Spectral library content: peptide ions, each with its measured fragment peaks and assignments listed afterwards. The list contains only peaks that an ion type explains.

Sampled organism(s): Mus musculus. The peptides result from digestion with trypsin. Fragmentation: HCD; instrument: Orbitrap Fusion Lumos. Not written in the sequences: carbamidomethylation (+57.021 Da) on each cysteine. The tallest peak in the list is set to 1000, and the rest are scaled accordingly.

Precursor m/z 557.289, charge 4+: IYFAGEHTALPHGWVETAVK
120.080 (I=348) (immonium F)
129.102 (I=474) (y1-H2O)
130.086 (I=160) (y1-NH3)
136.075 (I=1000) (immonium Y)
147.112 (I=236) (y1)
159.091 (I=74) (immonium W)
201.124 (I=100) (y4-NH3++)
246.181 (I=73) (y2)
249.159 (I=545) (a2)
277.156 (I=145) (b2)
418.269 (I=70) (y4)
562.298 (I=156) (y10++)
601.646 (I=205) (y17+++)
650.667 (I=264) (y18+++)
651.002 (I=399) (y18+++ isotope)
705.015 (I=106) (y19+++)
773.418 (I=71) (y14++)
773.921 (I=118) (y14++ isotope)
866.452 (I=115) (y16++)
889.479 (I=311) (y8)
1123.585 (I=215) (y10)
Reliability: very strong, 99%

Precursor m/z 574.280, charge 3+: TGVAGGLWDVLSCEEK
129.102 (I=126) (y1-H2O)
130.086 (I=55) (y1-NH3)
133.042 (I=36) (immonium C(cam))
147.113 (I=146) (y1)
159.078 (I=90) (b2)
159.091 (I=475) (immonium W)
186.087 (I=51) (int. AGG)
258.145 (I=177) (b3)
276.155 (I=103) (y2)
329.182 (I=95) (b4)
377.113 (I=65) (int. SCE)
383.174 (I=83) (y6++)
387.190 (I=96) (y3-H2O)
405.197 (I=86) (y3)
425.216 (I=71) (b6-H2O)
490.222 (I=83) (y8++)
528.313 (I=163) (a7)
538.300 (I=111) (b7-H2O)
556.308 (I=221) (b7)
565.232 (I=227) (y4)
652.262 (I=1000) (y5)
765.346 (I=773) (y6)
857.419 (I=343) (b9)
864.416 (I=222) (y7)
956.481 (I=82) (b10)
979.443 (I=288) (y8)
Reliability: very strong, 99%